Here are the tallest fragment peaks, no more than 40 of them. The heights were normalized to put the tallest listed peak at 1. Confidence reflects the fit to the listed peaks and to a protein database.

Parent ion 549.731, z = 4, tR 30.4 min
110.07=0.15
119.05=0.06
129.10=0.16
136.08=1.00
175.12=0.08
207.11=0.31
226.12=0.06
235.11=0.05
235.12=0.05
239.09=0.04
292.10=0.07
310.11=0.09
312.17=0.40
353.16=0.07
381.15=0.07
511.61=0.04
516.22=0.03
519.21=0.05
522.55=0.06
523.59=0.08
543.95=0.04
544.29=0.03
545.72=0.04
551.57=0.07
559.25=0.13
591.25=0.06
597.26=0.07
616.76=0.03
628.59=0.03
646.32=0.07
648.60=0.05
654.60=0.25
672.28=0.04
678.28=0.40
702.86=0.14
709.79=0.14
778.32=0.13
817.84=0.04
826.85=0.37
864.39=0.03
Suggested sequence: YAGDHPHGEDYSEDYRER
Posterior probability: 0.99
Other possibilities: -
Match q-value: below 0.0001 | Species: Marchantia polymorpha | Precursor neutral mass: 2194.895 Da | Order taken from the database: G3-D4, G8-E9, Y11-D14, Y15-E17
Fragment matches: y1 at 175.12, y4²⁺ at 312.17, y8²⁺ at 559.25, y9²⁺ at 616.76, y11²⁺ at 709.79, y12³⁺ at 519.21, y13²⁺ at 826.85, y13³⁺ at 551.57, y14³⁺ at 597.26, y16³⁺ at 654.60, y17³⁺ at 678.28, b2 at 235.11, b7 at 778.32, y10-H2O²⁺ at 672.28, y13-H2O²⁺ at 817.84, a2 at 207.11, int HP at 235.12, int GDH at 310.11, int AGDH at 381.15, immonium H at 110.07, immonium Y at 136.08

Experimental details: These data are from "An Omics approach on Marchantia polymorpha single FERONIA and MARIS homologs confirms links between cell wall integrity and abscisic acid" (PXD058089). Sample species: Marchantia polymorpha. Recorded for this sample: run type: fraction series; material: thallus with rhizoids; pooled conditions: Tak-1, Tak-2, Mpfer-1, Mpmri-1; extract: strong cation exchange fractionation; fraction: SCX fraction 8. The digesting enzyme was trypsin. MS instrument: Q Exactive Plus | fragmentation: HCD.